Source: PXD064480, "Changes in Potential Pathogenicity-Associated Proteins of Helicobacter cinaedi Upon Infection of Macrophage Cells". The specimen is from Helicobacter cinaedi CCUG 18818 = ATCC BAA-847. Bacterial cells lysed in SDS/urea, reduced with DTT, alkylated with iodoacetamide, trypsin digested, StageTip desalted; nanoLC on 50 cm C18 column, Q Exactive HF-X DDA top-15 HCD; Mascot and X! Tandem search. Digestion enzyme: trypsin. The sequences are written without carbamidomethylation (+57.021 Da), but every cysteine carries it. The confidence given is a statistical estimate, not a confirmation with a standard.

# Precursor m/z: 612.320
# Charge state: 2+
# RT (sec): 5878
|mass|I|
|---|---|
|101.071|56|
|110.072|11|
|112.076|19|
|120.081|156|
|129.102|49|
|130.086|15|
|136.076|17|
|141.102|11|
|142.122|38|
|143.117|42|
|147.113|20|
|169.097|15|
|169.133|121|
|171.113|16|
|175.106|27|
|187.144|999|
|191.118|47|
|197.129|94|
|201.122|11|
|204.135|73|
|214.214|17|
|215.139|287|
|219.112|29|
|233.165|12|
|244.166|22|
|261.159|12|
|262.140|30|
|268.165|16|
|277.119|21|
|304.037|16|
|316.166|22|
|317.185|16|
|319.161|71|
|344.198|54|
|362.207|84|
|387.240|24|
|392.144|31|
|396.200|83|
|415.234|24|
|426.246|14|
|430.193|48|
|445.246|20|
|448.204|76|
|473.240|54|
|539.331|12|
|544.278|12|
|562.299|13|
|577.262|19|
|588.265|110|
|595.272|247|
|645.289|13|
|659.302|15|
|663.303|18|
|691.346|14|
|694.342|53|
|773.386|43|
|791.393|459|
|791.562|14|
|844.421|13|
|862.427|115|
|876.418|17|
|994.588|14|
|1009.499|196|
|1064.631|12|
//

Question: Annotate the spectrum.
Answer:
  120.081 Imm-F
  129.102 y1-H2O
  130.086 y1-NH3
  141.102 int(AP-CO)
  147.113 y1
  169.097 int(AP)
  187.144 a2
  191.118 int(FA-CO)
  197.129 b2-H2O
  204.135 y2
  215.139 b2
  219.112 int(FA)
  233.165 int(IF-CO)
  261.159 int(IF)
  268.165 int(APV)
  277.119 int(FE)
  316.166 int(FAP)
  319.161 y3
  344.198 b3-H2O
  362.207 b3
  392.144 int(FEN(deam))
  396.200 y7 2+
  415.234 b4-H2O
  430.193 y4-H2O
  448.204 y4
  473.240 int(PVFE)
  577.262 y5-H2O
  588.265 int(PVFEN(deam))
  595.272 y5
  645.289 int(PVFEN(deam)G)
  694.342 y6
  773.386 y7-H2O
  791.393 y7
  844.421 y8-H2O
  862.427 y8
  1009.499 y9

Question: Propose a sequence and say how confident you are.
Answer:
  TIFAPVFEN(deam)GK	confident

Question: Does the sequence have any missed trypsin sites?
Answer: No missed cleavages.

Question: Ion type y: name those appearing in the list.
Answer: y1, y2, y3, y4, y5, y6, y7, y8 and y9.

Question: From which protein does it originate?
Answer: Methyl-accepting transducer domain-containing protein (HCBAA847_0440, A0AAI8MMK2), residues 195 to 205 (other genes whose proteins hold it: 1).